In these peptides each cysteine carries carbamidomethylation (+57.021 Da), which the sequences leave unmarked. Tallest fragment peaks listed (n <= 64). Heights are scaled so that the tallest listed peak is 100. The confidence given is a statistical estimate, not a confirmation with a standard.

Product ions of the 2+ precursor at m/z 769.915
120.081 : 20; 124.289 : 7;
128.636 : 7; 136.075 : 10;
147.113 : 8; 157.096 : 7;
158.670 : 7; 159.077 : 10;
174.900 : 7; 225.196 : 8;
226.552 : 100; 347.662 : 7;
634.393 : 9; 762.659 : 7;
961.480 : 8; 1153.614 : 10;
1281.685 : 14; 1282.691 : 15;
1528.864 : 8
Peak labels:
120.081,imm F
1282.691,y13+ isotope
1281.685,y13+
159.077,b2+
634.393,y6+
147.113,y1+
Possible peptides:
- SAVGAGDSFLAGFVLK: 90%
Elemental formula: C71H111N17O21; Theoretical neutral mass: 1537.8140 Da; Intensity explained: 28%; Source protein: Ribokinase (CBS1_06355, A0ABX5QSC6); Residues: 246-261; Organism: Fervidobacterium changbaicum; Neutral mass: 1537.815 Da; Stretches of unproven order: S1-A2, G4-L10, A11-L15

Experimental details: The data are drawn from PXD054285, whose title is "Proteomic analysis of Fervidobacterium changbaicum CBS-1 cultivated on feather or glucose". Sample: Fervidobacterium changbaicum. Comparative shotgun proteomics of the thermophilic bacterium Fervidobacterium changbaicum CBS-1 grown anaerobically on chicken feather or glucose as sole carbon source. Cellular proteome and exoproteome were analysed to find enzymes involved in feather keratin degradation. Sample conditions: strain: CBS-1; genome: CP026721. The peptides result from digestion with trypsin. The peptides were measured on Orbitrap Exploris 480.